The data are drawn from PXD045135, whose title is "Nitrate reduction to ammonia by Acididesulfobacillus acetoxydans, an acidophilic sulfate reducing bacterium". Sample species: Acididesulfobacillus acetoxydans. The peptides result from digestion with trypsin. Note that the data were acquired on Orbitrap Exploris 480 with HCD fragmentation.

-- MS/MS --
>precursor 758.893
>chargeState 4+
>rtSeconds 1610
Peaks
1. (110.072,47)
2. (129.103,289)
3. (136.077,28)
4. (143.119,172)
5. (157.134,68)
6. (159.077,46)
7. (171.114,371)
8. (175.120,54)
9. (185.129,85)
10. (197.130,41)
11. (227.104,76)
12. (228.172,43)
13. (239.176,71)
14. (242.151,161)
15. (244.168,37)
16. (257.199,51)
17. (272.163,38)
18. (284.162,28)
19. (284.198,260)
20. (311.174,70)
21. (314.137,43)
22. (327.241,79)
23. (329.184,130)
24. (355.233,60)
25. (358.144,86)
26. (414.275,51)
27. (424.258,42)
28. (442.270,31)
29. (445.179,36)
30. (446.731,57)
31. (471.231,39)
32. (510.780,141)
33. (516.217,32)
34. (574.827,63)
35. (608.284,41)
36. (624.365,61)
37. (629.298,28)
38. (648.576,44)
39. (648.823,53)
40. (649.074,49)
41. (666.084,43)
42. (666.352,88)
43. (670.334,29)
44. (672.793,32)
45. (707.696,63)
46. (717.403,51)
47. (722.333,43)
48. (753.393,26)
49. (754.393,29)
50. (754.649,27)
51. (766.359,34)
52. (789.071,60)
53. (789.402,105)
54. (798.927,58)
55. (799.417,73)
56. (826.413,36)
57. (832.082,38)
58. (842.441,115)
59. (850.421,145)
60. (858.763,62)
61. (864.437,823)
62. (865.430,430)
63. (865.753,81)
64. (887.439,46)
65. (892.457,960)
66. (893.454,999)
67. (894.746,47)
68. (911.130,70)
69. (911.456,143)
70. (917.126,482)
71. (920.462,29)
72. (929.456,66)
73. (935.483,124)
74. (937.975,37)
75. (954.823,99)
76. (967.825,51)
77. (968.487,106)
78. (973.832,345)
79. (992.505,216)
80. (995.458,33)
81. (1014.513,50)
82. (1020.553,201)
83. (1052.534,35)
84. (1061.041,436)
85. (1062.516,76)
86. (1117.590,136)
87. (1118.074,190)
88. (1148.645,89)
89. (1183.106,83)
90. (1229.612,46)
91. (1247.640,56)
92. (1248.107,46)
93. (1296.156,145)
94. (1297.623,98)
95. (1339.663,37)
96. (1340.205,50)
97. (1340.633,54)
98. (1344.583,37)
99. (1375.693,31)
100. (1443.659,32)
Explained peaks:
y(1) 175.12
y(5) 666.35
y(7) 892.46
y(7)^2 446.73
y(8) 1020.55
y(8)^2 510.78
y(9) 1148.65
y(9)^2 574.83
y(10)^2 624.37
y(12)^2 717.40
y(13)^2 798.93
y(14)^2 842.44
y(15)^2 935.48
y(16)^2 992.51
y(17)^2 1061.04
y(17)^3 707.70
y(18)^2 1117.59
y(19)^2 1183.11
y(19)^3 789.07
y(20)^2 1247.64
y(20)^3 832.08
y(21)^2 1296.16
y(21)^3 864.44
y(22)^2 1339.66
y(22)^3 893.45
y(23)^3 917.13
y(24)^3 954.82
y(25)^3 973.83
b(2) 171.11
b(3) 284.20
b(4) 355.23
b(5) 442.27
b(8) 799.42
y(17)-NH3^2 1052.53
b(5)-H2O 424.26
b(19)-NH3^2 1062.52
a(2) 143.12
a(4) 327.24
a(5) 414.28
precursor-H2O^4 754.39
precursor-NH3^4 754.65
int. LA-CO 157.13
int. AS 159.08
int. LA 185.13
int. PE 227.10
int. VK 228.17
int. GLA 242.15
int. KK 257.20
int. LAS 272.16
int. TIN-H2O 311.17
int. SPE 314.14
int. TIN 329.18
int. PEM 358.14
int. SPEM 445.18
int. PEMI 471.23
int. PEMIHN 722.33
H immonium 110.07
Y immonium 136.08
y(19)^3 13C 789.40
Ranking:
* IGLASPEMIHNWSYGEVKKPETINYR (prob. 99%)
Chemical formula: C137H210N36O40S; Calculated mass: 3031.5226 Da; Bond coverage: 20 of 25; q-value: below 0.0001; From protein: DNA-directed RNA polymerase subunit beta' (rpoC, A0A8S0WLQ8); Protein positions: 12-37; Organism: Acididesulfobacillus acetoxydans; Order not shown by the fragments: G15-E16, P20-E21, T22-Y25